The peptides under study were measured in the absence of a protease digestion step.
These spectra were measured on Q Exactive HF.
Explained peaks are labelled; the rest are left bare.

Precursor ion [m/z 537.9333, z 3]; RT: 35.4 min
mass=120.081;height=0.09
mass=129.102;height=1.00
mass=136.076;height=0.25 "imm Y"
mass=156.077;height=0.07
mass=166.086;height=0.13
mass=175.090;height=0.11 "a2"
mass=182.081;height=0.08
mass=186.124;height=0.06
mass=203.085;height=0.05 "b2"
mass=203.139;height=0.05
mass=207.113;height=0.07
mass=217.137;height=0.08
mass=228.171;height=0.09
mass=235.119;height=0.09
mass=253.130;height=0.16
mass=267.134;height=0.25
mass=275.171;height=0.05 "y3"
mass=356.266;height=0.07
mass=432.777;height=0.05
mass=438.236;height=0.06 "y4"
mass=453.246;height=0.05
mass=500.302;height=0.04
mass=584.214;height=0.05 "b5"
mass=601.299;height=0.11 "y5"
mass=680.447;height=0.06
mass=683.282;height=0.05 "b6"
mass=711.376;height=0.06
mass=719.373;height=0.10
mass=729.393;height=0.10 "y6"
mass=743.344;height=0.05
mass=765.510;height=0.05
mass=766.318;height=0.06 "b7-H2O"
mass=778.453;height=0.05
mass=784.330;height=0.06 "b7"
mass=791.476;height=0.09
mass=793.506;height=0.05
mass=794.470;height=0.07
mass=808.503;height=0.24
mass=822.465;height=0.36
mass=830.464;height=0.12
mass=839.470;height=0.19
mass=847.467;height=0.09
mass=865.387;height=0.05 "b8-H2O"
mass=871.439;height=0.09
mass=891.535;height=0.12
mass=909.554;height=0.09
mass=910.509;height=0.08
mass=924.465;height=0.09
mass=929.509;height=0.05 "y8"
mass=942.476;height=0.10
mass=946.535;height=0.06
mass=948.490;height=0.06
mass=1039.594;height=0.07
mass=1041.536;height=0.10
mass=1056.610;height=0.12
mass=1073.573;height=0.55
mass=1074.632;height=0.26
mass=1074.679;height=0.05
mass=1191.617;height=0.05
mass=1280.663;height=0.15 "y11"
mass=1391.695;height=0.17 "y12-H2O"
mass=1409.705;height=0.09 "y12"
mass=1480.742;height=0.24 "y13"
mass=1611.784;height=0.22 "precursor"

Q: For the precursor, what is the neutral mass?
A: 1610.778 Da; that is (m/z − 1.00728) times 3.

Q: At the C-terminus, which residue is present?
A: A (alanine).

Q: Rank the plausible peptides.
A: MAEHDVTVKYYGKA
Conf.: 0.99
Could also be: -
Another precursor seems to contribute: KVKPNLQTF (2+), giving 166.086 -> y1, 228.171 -> b2, 267.134 -> y2, 356.266 -> b3, 680.447 -> b6, 719.373 -> y6, 808.503 -> b7, 847.467 -> y7, 909.554 -> b8, 946.535 -> y8